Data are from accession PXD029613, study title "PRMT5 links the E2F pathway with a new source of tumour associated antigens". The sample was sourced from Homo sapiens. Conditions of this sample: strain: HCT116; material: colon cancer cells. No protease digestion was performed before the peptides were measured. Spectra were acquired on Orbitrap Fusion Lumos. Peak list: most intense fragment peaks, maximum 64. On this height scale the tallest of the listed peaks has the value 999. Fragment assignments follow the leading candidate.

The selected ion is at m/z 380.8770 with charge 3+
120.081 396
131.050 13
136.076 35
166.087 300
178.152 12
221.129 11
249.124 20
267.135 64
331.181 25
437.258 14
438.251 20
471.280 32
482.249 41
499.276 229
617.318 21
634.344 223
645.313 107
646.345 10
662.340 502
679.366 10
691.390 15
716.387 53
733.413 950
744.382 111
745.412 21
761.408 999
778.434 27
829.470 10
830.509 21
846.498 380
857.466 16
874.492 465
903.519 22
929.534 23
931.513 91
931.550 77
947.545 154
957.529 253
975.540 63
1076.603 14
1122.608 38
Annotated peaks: 166.087 -> y1, 267.135 -> y2, 499.276 -> b4, 662.340 -> b5, 761.408 -> b6, 874.492 -> b7, 975.540 -> b8, 249.124 -> y2-H2O, 482.249 -> b4-NH3, 645.313 -> b5-NH3, 744.382 -> b6-NH3, 857.466 -> b7-NH3, 957.529 -> b8-H2O, 471.280 -> a4, 634.344 -> a5, 733.413 -> a6, 846.498 -> a7, 947.545 -> a8, 120.081 -> imm(F), 136.076 -> imm(Y)
Top candidate: RRGEYVLTF - very strong
Modifications: none
Elemental formula: C52H81N15O14
Share of listed intensity explained: 91%
Observed mass: 1139.609 Da
Residues whose order the peaks leave open: R1-E4